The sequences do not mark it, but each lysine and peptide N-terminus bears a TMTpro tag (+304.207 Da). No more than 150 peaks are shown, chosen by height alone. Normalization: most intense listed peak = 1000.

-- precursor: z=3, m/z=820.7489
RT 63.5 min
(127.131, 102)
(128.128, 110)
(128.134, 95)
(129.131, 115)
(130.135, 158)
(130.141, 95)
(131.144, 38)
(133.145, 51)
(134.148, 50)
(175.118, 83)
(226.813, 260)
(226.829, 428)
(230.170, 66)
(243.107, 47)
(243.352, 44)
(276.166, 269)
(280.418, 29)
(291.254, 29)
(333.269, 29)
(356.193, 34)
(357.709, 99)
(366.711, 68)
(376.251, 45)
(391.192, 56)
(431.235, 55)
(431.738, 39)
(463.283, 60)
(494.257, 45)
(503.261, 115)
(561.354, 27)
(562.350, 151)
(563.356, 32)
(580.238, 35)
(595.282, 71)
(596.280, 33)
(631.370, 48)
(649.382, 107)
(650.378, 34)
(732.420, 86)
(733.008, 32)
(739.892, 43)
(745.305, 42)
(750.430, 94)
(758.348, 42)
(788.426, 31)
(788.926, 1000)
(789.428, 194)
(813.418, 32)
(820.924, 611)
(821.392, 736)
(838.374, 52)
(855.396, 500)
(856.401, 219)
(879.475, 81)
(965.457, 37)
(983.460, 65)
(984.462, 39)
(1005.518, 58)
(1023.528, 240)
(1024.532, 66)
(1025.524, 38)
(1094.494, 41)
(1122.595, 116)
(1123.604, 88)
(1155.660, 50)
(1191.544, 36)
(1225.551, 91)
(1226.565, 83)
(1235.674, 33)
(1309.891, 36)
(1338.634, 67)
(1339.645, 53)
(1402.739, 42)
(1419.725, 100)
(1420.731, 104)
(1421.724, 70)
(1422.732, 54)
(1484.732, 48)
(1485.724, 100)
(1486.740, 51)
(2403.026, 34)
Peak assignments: 175.118 y1, 276.166 y2, 391.192 y3, 595.282 y5, 758.348 y6, 855.396 y7, 983.460 y8, 1225.551 y10, 1338.634 y11, 463.283 b2, 562.350 b3, 649.382 b4, 750.430 b5, 879.475 b6, 1023.528 b8, 1122.595 b9, 1235.674 b10, 838.374 y7-NH3, 965.457 y8-H2O, 1094.494 y9-NH3, 631.370 b4-H2O, 732.420 b5-H2O, 1005.518 b8-H2O, 243.107 NQ internal, 356.193 LNQ internal, 580.238 PYGFN(+0.98) internal, 127.131 tag reporter, 128.128 tag reporter, 128.134 tag reporter, 129.131 tag reporter, 130.135 tag reporter, 130.141 tag reporter, 131.144 tag reporter, 133.145 tag reporter, 134.148 tag reporter, 563.356 b3+i, 596.280 y5+i, 856.401 y7+i, 984.462 y8+i, 1024.532 b8+i, 1123.604 b9+i, 1226.565 y10+i, 1339.645 y11+i
Top hit: GTVSTESGVLNQQPYGFN(+0.98)TR
Confidence: 99%
Chemical formula: C100[13C]7H167N27[15N]2O37
Calculated monoisotopic mass: 2459.2253 Da
Matched intensity: 45%
Order not shown by the fragments: G1-T2, S7-G8, N11-Q12, G16-F17

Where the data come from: Digestion protease: trypsin. Analysis was carried out on Orbitrap Fusion Lumos.